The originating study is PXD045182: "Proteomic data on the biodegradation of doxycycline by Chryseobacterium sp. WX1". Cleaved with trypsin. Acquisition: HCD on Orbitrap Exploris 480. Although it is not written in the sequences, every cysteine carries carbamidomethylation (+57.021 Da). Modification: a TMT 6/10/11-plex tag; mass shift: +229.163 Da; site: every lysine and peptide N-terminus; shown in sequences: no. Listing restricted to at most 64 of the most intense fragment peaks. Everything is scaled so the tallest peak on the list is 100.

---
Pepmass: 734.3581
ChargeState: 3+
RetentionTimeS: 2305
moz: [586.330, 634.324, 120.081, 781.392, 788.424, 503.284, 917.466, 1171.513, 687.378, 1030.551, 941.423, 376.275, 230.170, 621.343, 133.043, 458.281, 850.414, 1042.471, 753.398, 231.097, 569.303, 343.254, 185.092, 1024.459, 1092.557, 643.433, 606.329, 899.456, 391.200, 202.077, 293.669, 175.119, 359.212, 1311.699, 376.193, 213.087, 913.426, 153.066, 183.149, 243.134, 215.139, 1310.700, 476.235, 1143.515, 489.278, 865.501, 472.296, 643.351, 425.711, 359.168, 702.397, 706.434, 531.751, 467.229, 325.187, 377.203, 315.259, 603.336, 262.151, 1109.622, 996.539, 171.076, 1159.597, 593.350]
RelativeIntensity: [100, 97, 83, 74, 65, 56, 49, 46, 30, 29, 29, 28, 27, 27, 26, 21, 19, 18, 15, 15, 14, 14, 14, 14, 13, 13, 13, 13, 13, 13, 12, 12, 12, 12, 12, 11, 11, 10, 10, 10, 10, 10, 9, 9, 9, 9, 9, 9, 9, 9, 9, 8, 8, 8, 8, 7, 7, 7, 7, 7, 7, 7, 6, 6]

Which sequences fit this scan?
ICMFCTELETTPINSR (prob. 0.99)

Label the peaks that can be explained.
- 175.119: y1
- 262.151: y2
- 376.193: y3
- 489.278: y4
- 586.330: y5
- 293.669: y5 2+
- 687.378: y6
- 788.424: y7
- 917.466: y8
- 1030.551: y9
- 1159.597: y10
- 343.254: b1
- 503.284: b2
- 634.324: b3
- 781.392: b4
- 941.423: b5
- 1042.471: b6
- 1171.513: b7
- 359.168: y3-NH3
- 569.303: y5-NH3
- 899.456: y8-H2O
- 1024.459: b6-H2O
- 315.259: a1
- 606.329: a3
- 753.398: a4
- 913.426: a5
- 1143.515: a7
- 213.087: int. TE-H2O
- 215.139: int. EL-CO
- 231.097: int. TE
- 243.134: int. EL
- 325.187: int. PIN
- 120.081: imm(F)
- 133.043: imm(C(cam))
- 230.170: whole tag

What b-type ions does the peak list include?
b1, b2, b3, b4, b5, b6 and b7.

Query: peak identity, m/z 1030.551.
The peak at m/z 1030.551 comes from y9, that is, the last 9 residues (LETTPINSR), charge 1+.

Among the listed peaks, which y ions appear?
y1, y2, y3, y4, y5, y6, y7, y8, y9 and y10.